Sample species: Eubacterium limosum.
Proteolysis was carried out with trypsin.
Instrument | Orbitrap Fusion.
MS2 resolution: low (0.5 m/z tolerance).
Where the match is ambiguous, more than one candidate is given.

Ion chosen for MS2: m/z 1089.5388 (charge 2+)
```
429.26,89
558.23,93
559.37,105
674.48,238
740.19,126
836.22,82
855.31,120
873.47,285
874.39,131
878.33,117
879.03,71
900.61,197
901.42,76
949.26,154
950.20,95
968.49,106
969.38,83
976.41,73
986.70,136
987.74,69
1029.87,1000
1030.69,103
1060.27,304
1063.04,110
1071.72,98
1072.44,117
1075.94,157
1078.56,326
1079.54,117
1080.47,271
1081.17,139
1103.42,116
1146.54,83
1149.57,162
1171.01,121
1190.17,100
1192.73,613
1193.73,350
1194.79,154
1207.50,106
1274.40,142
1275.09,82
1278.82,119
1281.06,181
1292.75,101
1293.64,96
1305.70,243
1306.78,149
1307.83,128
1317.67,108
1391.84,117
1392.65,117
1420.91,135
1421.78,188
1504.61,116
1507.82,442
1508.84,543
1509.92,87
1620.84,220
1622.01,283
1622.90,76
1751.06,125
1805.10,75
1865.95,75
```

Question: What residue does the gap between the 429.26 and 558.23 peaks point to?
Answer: A gap of 128.97 fits glutamate (E), residue mass 129.04.

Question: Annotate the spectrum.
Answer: {"559.37": "y5", "674.48": "y6 +D", "900.61": "y8 +LI", "1029.87": "y9 +E", "1192.73": "y10 +Y", "1305.70": "y11 +I", "1420.91": "y12 +D", "1507.82": "y13 +S", "1620.84": "y14 +I", "429.26": "b4", "558.23": "b5 +E", "873.47": "b8 +ISD", "1149.57": "b10 +IY", "1391.84": "b12 +EL", "968.49": "b9-H2O", "1080.47": "precursor-H2O++", "874.39": "b8 M+1", "901.42": "y8 M+1", "969.38": "b9-H2O M+1", "1030.69": "y9 M+1", "1193.73": "y10 M+1", "1306.78": "y11 M+1", "1392.65": "b12 M+1"}

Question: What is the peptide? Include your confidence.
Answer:
* PSEDEISDIYELIDAIVEK (prob. 99%)

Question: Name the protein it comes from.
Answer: Nucleoside triphosphate pyrophosphohydrolase (B2M23_20685, A0AAC9QYY3), residues 53 to 71 (not unique: other genes encoding it, 1).

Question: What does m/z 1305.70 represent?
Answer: The peak at m/z 1305.70 is assigned to y11, which represents the last 11 residues (IYELIDAIVEK), charge 1+.

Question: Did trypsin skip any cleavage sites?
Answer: No.

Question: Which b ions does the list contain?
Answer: b4, b5, b8, b10 and b12.